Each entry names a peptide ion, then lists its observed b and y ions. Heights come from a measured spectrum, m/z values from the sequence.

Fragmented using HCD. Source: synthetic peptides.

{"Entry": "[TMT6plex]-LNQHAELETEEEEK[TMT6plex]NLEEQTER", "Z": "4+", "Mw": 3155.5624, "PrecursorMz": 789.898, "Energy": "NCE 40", "msms": [[175.119,16.0,"y1"],[304.162,3.0,"y2"],[343.254,12.0,"b1"],[361.711,49.0,"b4^2"],[397.230,28.0,"b5^2"],[405.209,3.0,"y3"],[457.297,35.0,"b2"],[461.751,32.0,"b6^2"],[518.293,5.0,"b7^2"],[533.268,9.0,"y4"],[582.814,2.0,"b8^2"],[585.356,100.0,"b3"],[633.338,1.0,"b9^2"],[662.310,9.0,"y5"],[688.373,4.0,"y9^2"],[722.415,9.0,"b4"],[752.894,4.0,"y10^2"],[791.353,6.0,"y6"],[793.452,4.0,"b5"],[817.415,5.0,"y11^2"],[881.936,3.0,"y12^2"],[904.437,5.0,"y7"],[922.494,5.0,"b6"],[946.458,3.0,"y13^2"],[996.982,6.0,"y14^2"],[1018.480,6.0,"y8"],[1035.578,1.0,"b7"],[1061.503,4.0,"y15^2"],[1118.045,4.0,"y16^2"],[1182.566,2.0,"y17^2"],[1218.085,1.0,"y18^2"],[1350.644,1.0,"y20^2"],[1375.738,1.0,"y9"],[1504.781,1.0,"y10"],[1762.866,1.0,"y12"]]}

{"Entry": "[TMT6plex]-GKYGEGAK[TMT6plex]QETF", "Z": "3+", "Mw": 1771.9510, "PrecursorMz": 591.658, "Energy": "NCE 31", "msms": [[166.086,25.0,"y1"],[267.134,29.0,"y2"],[318.189,2.0,"b4^2"],[382.711,7.0,"b5^2"],[415.287,62.0,"b2"],[446.740,3.0,"b7^2"],[524.235,2.0,"y4"],[569.801,2.0,"y8^2"],[578.350,31.0,"b3"],[625.369,100.0,"b8^2"],[635.371,24.0,"b4"],[689.398,45.0,"b9^2"],[753.919,61.0,"b10^2"],[764.414,36.0,"b5"],[804.443,9.0,"b11^2"],[821.435,8.0,"b6"],[881.493,30.0,"y5"],[892.473,8.0,"b7"],[952.530,9.0,"y6"],[1009.552,35.0,"y7"],[1138.594,6.0,"y8"],[1195.616,3.0,"y9"]]}

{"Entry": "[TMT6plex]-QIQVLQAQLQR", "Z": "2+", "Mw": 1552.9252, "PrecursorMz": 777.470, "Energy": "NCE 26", "msms": [[175.119,55.0,"y1"],[303.178,9.0,"y2"],[358.229,100.0,"b1"],[416.262,9.0,"y3"],[471.313,73.0,"b2"],[544.320,12.0,"y4"],[599.371,49.0,"b3"],[615.357,26.0,"y5"],[698.440,65.0,"b4"],[743.416,31.0,"y6"],[811.524,55.0,"b5"],[856.500,56.0,"y7"],[939.582,33.0,"b6"],[955.568,39.0,"y8"],[1010.620,26.0,"b7"],[1083.627,84.0,"y9"],[1138.678,24.0,"b8"],[1196.711,95.0,"y10"],[1251.762,21.0,"b9"],[1379.821,34.0,"b10"]]}

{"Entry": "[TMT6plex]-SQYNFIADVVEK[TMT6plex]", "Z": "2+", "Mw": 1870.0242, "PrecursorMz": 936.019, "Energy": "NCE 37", "msms": [[317.202,53.0,"b1"],[376.276,100.0,"y1"],[445.261,80.0,"b2"],[505.318,71.0,"y2"],[604.387,56.0,"y3"],[608.324,42.0,"b3"],[703.455,73.0,"y4"],[722.367,95.0,"b4"],[818.482,34.0,"y5"],[869.435,99.0,"b5"],[889.519,66.0,"y6"],[982.520,50.0,"b6"],[1002.603,28.0,"y7"],[1053.557,26.0,"b7"],[1149.672,17.0,"y8"],[1168.584,90.0,"b8"],[1263.715,14.0,"y9"],[1267.652,26.0,"b9"],[1366.720,14.0,"b10"],[1426.778,9.0,"y10"],[1495.763,9.0,"b11"],[1554.837,3.0,"y11"]]}

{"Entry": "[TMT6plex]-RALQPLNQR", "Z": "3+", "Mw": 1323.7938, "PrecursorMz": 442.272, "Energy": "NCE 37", "msms": [[175.119,58.0,"y1"],[193.639,13.0,"b1^2"],[229.158,6.0,"b2^2"],[285.700,6.0,"b3^2"],[303.178,10.0,"y2"],[314.182,8.0,"y5^2"],[349.729,50.0,"b4^2"],[386.271,3.0,"b1"],[398.256,26.0,"b5^2"],[417.220,27.0,"y3"],[454.798,19.0,"b6^2"],[457.308,3.0,"b2"],[511.819,25.0,"b7^2"],[530.305,29.0,"y4"],[570.393,25.0,"b3"],[575.848,6.0,"b8^2"],[627.357,100.0,"y5"],[698.451,17.0,"b4"],[755.416,8.0,"y6"],[868.500,7.0,"y7"],[908.588,3.0,"b6"],[939.537,8.0,"y8"],[1022.631,3.0,"b7"]]}

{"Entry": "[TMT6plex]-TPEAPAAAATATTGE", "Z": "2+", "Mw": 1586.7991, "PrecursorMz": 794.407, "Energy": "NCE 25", "msms": [[148.060,18.2,"y1"],[205.082,27.3,"y2"],[306.130,72.7,"y3"],[331.218,36.4,"b1"],[407.177,81.8,"y4"],[478.214,27.3,"y5"],[557.313,18.2,"b3"],[579.262,36.4,"y6"],[628.350,86.4,"b4"],[650.299,18.2,"y7"],[721.336,18.2,"y8"],[796.440,31.8,"b6"],[867.477,77.3,"b7"],[938.514,86.4,"b8"],[960.463,13.6,"y11"],[1009.552,100.0,"b9"],[1031.500,4.5,"y12"],[1110.599,63.6,"b10"],[1181.636,77.3,"b11"],[1257.596,4.5,"y14"],[1282.684,22.7,"b12"]]}

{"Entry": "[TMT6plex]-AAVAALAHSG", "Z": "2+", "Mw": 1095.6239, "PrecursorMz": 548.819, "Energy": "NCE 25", "msms": [[163.071,1.0,"y2"],[300.130,45.0,"y3"],[301.207,2.0,"b1"],[371.167,12.0,"y4"],[372.244,2.0,"b2"],[467.787,100.0,"b8^2"],[471.313,4.0,"b3"],[484.251,3.0,"y5"],[511.303,86.0,"b9^2"],[542.350,5.0,"b4"],[555.289,2.0,"y6"],[613.387,17.0,"b5"],[626.326,1.0,"y7"],[726.471,22.0,"b6"],[797.508,67.0,"b7"]]}